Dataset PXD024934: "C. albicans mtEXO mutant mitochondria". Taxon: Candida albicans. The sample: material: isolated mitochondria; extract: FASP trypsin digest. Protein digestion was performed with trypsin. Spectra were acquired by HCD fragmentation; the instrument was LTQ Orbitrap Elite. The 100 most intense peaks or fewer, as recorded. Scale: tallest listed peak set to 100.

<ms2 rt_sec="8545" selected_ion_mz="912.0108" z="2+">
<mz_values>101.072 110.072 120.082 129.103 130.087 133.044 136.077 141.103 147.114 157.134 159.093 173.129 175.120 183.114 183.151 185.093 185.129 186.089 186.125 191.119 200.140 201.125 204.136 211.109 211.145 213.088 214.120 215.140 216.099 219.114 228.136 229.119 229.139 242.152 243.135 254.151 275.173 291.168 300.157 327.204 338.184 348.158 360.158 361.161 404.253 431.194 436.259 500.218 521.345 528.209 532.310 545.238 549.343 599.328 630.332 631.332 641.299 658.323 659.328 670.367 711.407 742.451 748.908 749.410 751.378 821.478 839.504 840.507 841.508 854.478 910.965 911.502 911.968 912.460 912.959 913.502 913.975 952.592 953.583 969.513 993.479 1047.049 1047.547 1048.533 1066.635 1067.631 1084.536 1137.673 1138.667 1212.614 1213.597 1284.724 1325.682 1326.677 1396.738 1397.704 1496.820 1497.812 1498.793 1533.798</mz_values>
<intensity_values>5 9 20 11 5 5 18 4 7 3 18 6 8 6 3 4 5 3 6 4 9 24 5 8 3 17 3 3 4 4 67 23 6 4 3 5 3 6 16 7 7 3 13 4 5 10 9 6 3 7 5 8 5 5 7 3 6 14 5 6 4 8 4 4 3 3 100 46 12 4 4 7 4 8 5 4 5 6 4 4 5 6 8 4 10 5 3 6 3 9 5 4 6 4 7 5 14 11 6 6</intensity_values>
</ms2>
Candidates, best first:
  INVPDFANLPPLQLGSK [0.98]
Modified residues: none
Formula: C84H135N21O24
Monoisotopic mass: 1821.9989 Da
Mass error: +4.5 ppm
Explained intensity: 53%
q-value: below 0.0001
From protein: Uncharacterized protein (CAALFM_C105660CA, A0A1D8PDK7)
Position in protein: 72-88
Organism: Candida albicans
Observed mass: 1822.007 Da
Interpreted peaks: imm Q = 101.07; imm F = 120.08; y1-H2O = 129.10; y1-NH3 = 130.09; y1 = 147.11; a2 = 200.14; b2-NH3 = 211.11; b2 = 228.14; b2 M+1 = 229.14; y3 = 291.17; b3 = 327.20; internal-PDF = 360.16; internal-PDF M+1 = 361.16; y4 = 404.25; internal-PDFA = 431.19; internal-PPLQ = 436.26; y5 = 532.31; internal-PDFAN = 545.24; internal-PPLQL = 549.34; internal-PDFANL = 658.32; internal-PDFANL M+1 = 659.33; y7 = 742.45; y14++ = 748.91; y14++ M+1 = 749.41; y8 = 839.50; y8 M+1 = 840.51; y8 M+2 = 841.51; y9 = 952.59; y10 = 1066.64; y10 M+1 = 1067.63; y11 = 1137.67; y11 M+1 = 1138.67; y12 = 1284.72; y14 = 1496.82; y14 M+1 = 1497.81